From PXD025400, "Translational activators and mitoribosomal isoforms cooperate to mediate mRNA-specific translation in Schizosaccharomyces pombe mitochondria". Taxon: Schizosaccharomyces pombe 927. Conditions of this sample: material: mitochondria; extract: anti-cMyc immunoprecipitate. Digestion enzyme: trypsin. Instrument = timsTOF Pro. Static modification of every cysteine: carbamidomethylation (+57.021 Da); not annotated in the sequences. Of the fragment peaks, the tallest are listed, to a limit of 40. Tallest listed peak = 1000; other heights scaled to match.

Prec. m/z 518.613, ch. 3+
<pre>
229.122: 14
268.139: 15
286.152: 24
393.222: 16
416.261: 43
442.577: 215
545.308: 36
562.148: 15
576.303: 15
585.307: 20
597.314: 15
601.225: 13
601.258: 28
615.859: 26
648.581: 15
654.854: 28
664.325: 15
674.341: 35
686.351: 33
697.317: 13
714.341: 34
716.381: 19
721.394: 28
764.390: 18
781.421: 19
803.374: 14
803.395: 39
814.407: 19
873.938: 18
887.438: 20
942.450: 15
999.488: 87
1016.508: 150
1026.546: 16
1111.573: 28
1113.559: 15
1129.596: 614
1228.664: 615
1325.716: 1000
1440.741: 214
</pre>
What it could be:
1. LDPVIGREEEIQR [near certain]
Modified residues: none
Elemental formula: C66H112N20O23
Theoretical neutral mass: 1552.8209 Da
Matched intensity: 87%
From protein: Heat shock protein 78, mitochondrial (hsp78, O74402)
Protein positions: 110-122
Labelled peaks:
- 229.122: b2
- 286.152: y2-NH3
- 416.261: y3
- 442.577: y11(3+)
- 545.308: y4
- 654.854: y11-NH3(2+)
- 674.341: y5
- 803.395: y6
- 942.450: y7-NH3
- 999.488: y8-NH3
- 1016.508: y8
- 1111.573: y9-H2O
- 1129.596: y9
- 1228.664: y10
- 1325.716: y11
- 1440.741: y12